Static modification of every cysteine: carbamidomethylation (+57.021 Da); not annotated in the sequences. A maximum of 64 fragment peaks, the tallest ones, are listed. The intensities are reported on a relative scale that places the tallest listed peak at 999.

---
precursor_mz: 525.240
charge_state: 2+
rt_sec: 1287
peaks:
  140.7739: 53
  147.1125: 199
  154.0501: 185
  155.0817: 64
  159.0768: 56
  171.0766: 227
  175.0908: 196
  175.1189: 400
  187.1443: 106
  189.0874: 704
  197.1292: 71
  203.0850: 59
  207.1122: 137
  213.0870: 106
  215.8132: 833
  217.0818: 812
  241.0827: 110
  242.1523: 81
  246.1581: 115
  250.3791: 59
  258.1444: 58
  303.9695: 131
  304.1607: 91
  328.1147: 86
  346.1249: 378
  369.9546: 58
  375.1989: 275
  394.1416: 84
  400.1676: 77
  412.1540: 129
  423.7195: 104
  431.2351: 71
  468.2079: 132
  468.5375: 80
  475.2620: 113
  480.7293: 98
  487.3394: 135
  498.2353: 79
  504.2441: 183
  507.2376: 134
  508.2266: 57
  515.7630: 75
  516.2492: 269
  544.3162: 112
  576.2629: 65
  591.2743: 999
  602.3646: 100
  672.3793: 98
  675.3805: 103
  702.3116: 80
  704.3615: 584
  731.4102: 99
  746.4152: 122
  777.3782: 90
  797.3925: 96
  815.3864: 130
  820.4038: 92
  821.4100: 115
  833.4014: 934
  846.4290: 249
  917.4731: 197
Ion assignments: 175.12 is y1 +R | 304.16 is y2 +E | 375.20 is y3 +A | 504.24 is y4 +E | 591.27 is y5 +S | 704.36 is y6 +L | 833.40 is y7 +E | 217.08 is b2 +SE | 346.12 is b3 +E | 815.39 is y7-18 | 328.11 is b3-18 | 189.09 is a2
Rank 1: SEELSEAER
Match confidence: confident
Mods: none; Bond coverage: 7 of 8; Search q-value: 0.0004; Observed mass: 1048.465 Da

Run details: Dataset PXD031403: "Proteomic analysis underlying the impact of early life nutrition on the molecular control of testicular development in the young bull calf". Sample from Bos taurus. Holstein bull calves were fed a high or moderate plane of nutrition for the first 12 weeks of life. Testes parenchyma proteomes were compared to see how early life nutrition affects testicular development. The sample: material: testes parenchyma. The proteins underwent trypsin digestion. The instrument in this experiment was Q Exactive; ions were fragmented by HCD.